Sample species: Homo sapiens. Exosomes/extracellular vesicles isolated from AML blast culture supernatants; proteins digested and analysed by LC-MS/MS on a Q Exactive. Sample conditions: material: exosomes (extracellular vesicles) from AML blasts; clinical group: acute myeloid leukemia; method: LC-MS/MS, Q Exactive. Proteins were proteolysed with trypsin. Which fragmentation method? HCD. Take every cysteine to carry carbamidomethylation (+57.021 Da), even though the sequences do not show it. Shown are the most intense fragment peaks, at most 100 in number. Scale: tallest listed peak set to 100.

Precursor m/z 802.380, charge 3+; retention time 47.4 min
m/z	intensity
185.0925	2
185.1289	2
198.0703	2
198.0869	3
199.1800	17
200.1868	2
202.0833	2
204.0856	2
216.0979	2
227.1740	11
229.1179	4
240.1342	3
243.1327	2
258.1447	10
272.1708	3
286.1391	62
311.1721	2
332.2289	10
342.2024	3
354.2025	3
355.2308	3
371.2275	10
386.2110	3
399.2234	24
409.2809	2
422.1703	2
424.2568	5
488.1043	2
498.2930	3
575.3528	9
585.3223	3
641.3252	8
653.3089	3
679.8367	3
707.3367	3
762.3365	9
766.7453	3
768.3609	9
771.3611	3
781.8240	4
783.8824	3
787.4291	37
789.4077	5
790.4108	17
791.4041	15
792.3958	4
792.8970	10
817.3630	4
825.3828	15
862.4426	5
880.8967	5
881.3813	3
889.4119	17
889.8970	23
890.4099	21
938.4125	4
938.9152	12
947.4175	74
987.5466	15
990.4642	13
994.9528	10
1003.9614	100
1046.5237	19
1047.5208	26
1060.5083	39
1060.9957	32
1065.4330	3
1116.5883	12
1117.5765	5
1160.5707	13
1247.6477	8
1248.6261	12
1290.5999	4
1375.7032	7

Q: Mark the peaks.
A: [(332.2289, "y3+"), (575.3528, "y5+"), (787.4291, "y7+"), (987.5466, "y9+"), (1116.5883, "y10+"), (768.3609, "y13++"), (825.3828, "y14++"), (889.8970, "y15++"), (947.4175, "y16++"), (1003.9614, "y17++"), (1060.5083, "y18++"), (707.3367, "y18+++"), (286.1391, "b3+"), (399.2234, "b4+"), (679.8367, "y12-NH3++"), (880.8967, "y15-H2O++"), (938.4125, "y16-H2O++"), (994.9528, "y17-H2O++"), (258.1447, "a3+"), (371.2275, "a4+"), (199.1800, "int. IL-CO"), (227.1740, "int. IL"), (229.1179, "int. DI"), (342.2024, "int. DIL"), (641.3252, "int. PDKDGK")]

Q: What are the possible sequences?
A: GDILLDENCCVESLPDKDGKK 99%